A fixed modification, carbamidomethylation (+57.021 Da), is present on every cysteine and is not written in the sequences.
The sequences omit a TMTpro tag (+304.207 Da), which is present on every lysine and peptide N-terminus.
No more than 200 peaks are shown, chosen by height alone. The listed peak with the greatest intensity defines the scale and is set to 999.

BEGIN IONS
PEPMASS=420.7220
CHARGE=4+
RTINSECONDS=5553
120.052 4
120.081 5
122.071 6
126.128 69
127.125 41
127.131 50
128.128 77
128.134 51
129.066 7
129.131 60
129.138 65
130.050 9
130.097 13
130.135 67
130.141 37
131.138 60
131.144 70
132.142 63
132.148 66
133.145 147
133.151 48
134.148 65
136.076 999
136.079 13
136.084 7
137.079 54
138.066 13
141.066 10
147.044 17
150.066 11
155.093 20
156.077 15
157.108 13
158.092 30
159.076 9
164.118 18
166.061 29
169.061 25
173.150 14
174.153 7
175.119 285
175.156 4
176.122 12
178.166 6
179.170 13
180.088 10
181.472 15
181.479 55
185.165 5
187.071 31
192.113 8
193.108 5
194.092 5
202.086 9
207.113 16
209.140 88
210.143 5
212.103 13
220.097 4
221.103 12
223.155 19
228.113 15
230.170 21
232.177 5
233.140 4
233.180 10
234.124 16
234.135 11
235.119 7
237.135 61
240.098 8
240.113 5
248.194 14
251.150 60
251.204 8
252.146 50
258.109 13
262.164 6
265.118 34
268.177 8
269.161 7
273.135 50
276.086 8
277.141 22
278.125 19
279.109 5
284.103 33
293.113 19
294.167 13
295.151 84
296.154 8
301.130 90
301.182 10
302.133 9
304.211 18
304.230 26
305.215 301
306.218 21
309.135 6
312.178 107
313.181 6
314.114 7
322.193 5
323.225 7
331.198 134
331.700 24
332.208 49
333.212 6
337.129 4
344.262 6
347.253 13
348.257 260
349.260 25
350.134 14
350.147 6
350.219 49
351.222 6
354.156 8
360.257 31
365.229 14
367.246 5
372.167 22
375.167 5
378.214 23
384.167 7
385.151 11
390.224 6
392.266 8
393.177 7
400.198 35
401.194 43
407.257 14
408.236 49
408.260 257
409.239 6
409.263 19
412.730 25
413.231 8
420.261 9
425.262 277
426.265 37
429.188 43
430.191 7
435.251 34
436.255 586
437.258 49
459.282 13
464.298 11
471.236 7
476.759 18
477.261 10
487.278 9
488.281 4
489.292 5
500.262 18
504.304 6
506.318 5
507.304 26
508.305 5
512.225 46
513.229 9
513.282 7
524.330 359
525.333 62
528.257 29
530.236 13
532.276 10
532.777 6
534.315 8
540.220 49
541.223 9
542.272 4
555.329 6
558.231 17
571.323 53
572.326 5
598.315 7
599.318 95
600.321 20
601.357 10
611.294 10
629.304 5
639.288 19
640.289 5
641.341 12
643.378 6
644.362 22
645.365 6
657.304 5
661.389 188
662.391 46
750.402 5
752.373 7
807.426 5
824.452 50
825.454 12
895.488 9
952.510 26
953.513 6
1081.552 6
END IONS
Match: MYEGAYHVLHR
P(correct): 0.99
Formula: C70[13C]7H115N19[15N]2O19S; Matched intensity: 79%; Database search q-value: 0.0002; Protein match: Monoglyceride lipase (Mgll, O35678); Residues: 263-273
Peaks accounted for: tag reporter = 126.13, tag reporter = 127.13, tag reporter = 127.13, tag reporter = 128.13, tag reporter = 128.13, GA internal = 129.07, tag reporter = 129.13, tag reporter = 129.14, tag reporter = 130.14, tag reporter = 130.14, tag reporter = 131.14, tag reporter = 131.14, tag reporter = 132.14, tag reporter = 132.15, tag reporter = 133.15, tag reporter = 133.15, tag reporter = 134.15, imm Y = 136.08, imm Y isotope = 137.08, y1-H2O = 157.11, y1-NH3 = 158.09, EG-CO internal = 159.08, EG-H2O internal = 169.06, y1 = 175.12, y1 isotope = 176.12, EG internal = 187.07, HV-CO internal = 209.14, HV-CO internal isotope = 210.14, LH-CO internal = 223.16, HV internal = 237.14, EGA-H2O internal = 240.10, LH internal = 251.15, EGA internal = 258.11, YE-CO internal = 265.12, YH-CO internal = 273.14, YE internal = 293.11, y2-H2O = 294.17, y2-NH3 = 295.15, y2-NH3 isotope = 296.15, YH internal = 301.13, YH internal isotope = 302.13, whole tag = 305.22, whole tag isotope = 306.22, y2 = 312.18, y2 isotope = 313.18, y5 2+ = 331.20, y5 2+ isotope = 331.70, YEG internal = 350.13, HVL internal = 350.22, HVL internal isotope = 351.22, AYH internal = 372.17, YHV internal = 400.20, y3-NH3 = 408.24, a1 = 408.26, y3-NH3 isotope = 409.24, a1 isotope = 409.26, y6 2+ = 412.73, y6 2+ isotope = 413.23, y3 = 425.26, y3 isotope = 426.27, GAYH internal = 429.19, GAYH internal isotope = 430.19, b1 = 436.26, b1 isotope = 437.26, AYHV internal = 471.24, y8 2+ = 476.76, y8 2+ isotope = 477.26, HVLH internal = 487.28, HVLH internal isotope = 488.28, y4-H2O = 506.32, y4-NH3 = 507.30, y4-NH3 isotope = 508.31, YHVL internal = 513.28, y4 = 524.33, y4 isotope = 525.33, y9-H2O 2+ = 532.28, y9-H2O 2+ isotope = 532.78, a2 = 571.32, a2 isotope = 572.33, b2 = 599.32, b2 isotope = 600.32, y5-NH3 = 644.36, y5-NH3 isotope = 645.37, y5 = 661.39, y5 isotope = 662.39, y6-NH3 = 807.43, y6 = 824.45, y6 isotope = 825.45, y7 = 895.49, y8 = 952.51, y8 isotope = 953.51, y9 = 1081.55

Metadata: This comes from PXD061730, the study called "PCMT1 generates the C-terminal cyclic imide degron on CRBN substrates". Species listed for the study: Homo sapiens and Mus musculus. Experimental condition: run type: fraction series; material: hippocampus; tmt channels: wild type and Crbn knockout mice (4 each); fraction: 10. Peptides were generated by digestion with trypsin. Setup: Orbitrap Eclipse, HCD.